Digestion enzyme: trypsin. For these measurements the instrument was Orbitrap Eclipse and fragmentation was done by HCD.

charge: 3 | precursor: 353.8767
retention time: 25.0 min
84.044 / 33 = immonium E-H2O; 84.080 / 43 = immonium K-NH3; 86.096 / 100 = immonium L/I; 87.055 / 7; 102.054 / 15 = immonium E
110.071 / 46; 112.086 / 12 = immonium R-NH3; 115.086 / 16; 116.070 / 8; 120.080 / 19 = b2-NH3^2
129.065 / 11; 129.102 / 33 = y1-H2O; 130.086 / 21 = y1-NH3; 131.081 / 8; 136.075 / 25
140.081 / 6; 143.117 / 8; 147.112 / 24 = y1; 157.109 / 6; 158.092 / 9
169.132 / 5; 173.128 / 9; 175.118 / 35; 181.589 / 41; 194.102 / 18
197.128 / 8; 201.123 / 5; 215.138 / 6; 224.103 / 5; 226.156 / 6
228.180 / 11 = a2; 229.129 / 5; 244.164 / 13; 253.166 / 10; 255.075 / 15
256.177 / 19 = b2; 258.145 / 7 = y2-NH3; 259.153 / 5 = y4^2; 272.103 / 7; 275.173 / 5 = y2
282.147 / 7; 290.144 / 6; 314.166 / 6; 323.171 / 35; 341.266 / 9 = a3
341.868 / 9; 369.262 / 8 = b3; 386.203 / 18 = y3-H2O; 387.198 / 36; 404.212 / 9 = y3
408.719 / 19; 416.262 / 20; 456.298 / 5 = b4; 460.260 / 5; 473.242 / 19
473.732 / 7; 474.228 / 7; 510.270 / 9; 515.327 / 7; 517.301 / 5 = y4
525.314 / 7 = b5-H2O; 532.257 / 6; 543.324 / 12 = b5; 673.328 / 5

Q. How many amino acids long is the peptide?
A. Peptide length = 9 residues.

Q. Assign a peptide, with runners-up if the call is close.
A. RVISSIEQK, probability 85% / RVLSSIEQK, probability 15%
The I/L forms fit the peaks equally well.

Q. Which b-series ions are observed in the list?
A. b2, b3, b4 and b5.

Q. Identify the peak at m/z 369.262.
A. mz=369.262; ion=b3; description=the first 3 residues (RVI), charge 1+

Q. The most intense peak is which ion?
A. m/z 86.096 is due to immonium L/I, that is, the immonium ion of leucine or isoleucine.

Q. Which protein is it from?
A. 14-3-3 protein eta (YWHAH, Q04917), residues 61 to 69 (other genes whose proteins hold it: 4).